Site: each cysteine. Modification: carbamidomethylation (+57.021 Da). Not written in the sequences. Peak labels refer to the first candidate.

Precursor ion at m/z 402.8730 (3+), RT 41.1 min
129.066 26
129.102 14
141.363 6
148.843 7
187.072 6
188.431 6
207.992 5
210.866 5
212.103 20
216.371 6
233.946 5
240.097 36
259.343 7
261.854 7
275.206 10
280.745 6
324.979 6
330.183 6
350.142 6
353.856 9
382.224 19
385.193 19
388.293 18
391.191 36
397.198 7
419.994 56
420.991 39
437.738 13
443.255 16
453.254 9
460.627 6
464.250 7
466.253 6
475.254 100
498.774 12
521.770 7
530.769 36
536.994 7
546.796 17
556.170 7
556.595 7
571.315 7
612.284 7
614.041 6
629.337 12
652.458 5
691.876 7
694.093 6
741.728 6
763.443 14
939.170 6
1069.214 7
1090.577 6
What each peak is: 275.206 (y2 +KK) | 388.293 (y3 +I) | 763.443 (y6 +M[Oxidation]DI) | 382.224 (y6++) | 475.254 (y8++ +GE) | 129.102 (y1-H2O) | 437.738 (y7-H2O++) | 443.255 (y8-CH4SO++) | 466.253 (y8-H2O++) | 530.769 (y9-NH3++) | 240.097 (b2-H2O) | 397.198 (precursor-NH3+++)
Possible sequences: {"EQGEM[Oxidation]DIIKK": "probable"}
Mods: oxidation on M5
Bond coverage: 4 of 9
Protein: Altered inheritance of mitochondria protein 41, mitochondrial (AIM41, Q12032)
Position in protein: 105-114
Taxon: Saccharomyces cerevisiae
Precursor neutral mass: 1205.597 Da

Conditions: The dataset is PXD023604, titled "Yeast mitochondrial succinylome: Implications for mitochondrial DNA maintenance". The sample was obtained from Saccharomyces cerevisiae. Conditions of this sample: material: mitochondria (mitoplasts); genotype: wild type; extract: anti-succinyllysine enrichment. Proteins were cut into peptides with trypsin. Precursors were fragmented using HCD; instrument: LTQ Orbitrap Elite.